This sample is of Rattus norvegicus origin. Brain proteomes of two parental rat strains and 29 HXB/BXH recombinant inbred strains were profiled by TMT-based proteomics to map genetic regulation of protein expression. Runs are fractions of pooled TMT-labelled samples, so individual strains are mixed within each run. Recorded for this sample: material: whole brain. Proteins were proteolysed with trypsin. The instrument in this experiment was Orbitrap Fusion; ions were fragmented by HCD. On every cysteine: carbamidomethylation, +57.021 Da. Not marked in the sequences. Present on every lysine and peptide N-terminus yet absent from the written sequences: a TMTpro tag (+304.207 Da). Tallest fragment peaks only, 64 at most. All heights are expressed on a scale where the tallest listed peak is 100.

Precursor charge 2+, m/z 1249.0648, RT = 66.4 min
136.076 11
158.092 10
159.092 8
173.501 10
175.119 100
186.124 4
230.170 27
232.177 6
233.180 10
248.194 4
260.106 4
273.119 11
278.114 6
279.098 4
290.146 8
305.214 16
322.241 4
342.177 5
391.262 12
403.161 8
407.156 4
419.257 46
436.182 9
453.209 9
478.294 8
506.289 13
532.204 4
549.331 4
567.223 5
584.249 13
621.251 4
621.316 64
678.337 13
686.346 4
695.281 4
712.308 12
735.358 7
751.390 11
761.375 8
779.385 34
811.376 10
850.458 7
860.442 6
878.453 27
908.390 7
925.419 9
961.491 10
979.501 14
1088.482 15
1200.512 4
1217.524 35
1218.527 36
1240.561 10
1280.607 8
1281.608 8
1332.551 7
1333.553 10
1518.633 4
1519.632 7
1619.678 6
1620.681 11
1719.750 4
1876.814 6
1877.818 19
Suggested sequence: NSDGTVTWDEYNVQMYDR
ID confidence: confident, 99%
Chemical formula: C101[13C]7H158N26[15N]2O38S; Calculated monoisotopic mass: 2496.1188 Da; Mass error: -1.5 ppm; Explained intensity: 86%; Cleavages seen: 17 of 17; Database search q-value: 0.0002; Protein: Reticulocalbin-2 (Rcn2, Q62703); Position in protein: 115-132; Observed mass: 2496.115 Da; Order taken from the database: none
Peak identities: {"y_1": 175.119, "b_3": 621.316, "b_1": 419.257, "y_9 13C": 1218.527, "y_9": 1217.524, "b_5": 779.385, "b_6": 878.453, "whole tag": 305.214, "y_8": 1088.482, "b_7": 979.501, "b_2": 506.289, "y_4": 584.249, "b_4": 678.337, "a_1": 391.262, "y_5": 712.308, "y_12 13C": 1620.681, "y_2-NH3": 273.119, "a_5": 751.390, "Imm-Y": 136.076, "y_1-NH3": 158.092, "y_6": 811.376, "y_10 13C": 1333.553, "precursor-NH3 2+": 1240.561, "b_7-H2O": 961.491, "y_7": 925.419, "y_3": 453.209, "y_3-NH3": 436.182, "b_9 13C": 1281.608, "b_9": 1280.607, "a_2": 478.294, "internal TWD": 403.161, "Imm-W": 159.092, "y_2": 290.146, "b_5-H2O": 761.375, "y_11 13C": 1519.632, "a_6": 850.458, "y_7-NH3": 908.390, "y_10": 1332.551, "b_6-H2O": 860.442, "y_15": 1876.814, "internal YN": 278.114, "y_12": 1619.678, "internal NVQ": 342.177, "y_4-NH3": 567.223, "y_5-NH3": 695.281, "y_11": 1518.633, "internal TWDE": 532.204, "internal EYN": 407.156, "internal QM": 260.106, "internal YD": 279.098}